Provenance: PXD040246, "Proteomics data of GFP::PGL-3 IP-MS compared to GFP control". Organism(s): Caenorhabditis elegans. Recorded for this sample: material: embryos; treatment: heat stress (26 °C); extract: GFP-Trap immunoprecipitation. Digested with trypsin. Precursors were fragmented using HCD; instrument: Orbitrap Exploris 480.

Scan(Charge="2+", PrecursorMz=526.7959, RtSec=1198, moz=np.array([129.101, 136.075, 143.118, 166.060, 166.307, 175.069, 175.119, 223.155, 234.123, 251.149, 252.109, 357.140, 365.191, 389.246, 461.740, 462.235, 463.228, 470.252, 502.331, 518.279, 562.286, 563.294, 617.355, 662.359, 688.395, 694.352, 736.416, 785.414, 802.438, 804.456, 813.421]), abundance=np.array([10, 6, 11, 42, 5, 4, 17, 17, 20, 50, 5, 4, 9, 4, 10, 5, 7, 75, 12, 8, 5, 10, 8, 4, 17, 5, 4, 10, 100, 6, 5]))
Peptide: IHNADITLR (prob. 99%)
Elemental formula: C45H77N15O14
Precursor error: -0.2 ppm
Matched intensity: 69%
Cleavages seen: 7 of 8
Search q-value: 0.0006
Source protein: Developmentally-regulated GTP-binding protein 1 (CELE_T28D6.6, G5EGL2)
Protein positions: 212-220
Observed mass: 1051.577 Da
Residues the ladder does not order: T7-L8
Peak identities:
m/z 175.119: y1
m/z 223.155: a2
m/z 251.149: b2
m/z 252.109: HN internal
m/z 365.191: b3
m/z 389.246: y3
m/z 461.740: y8-NH3²⁺
m/z 470.252: y8²⁺
m/z 502.331: y4
m/z 518.279: p-NH3²⁺
m/z 617.355: y5
m/z 688.395: y6
m/z 785.414: y7-NH3
m/z 802.438: y7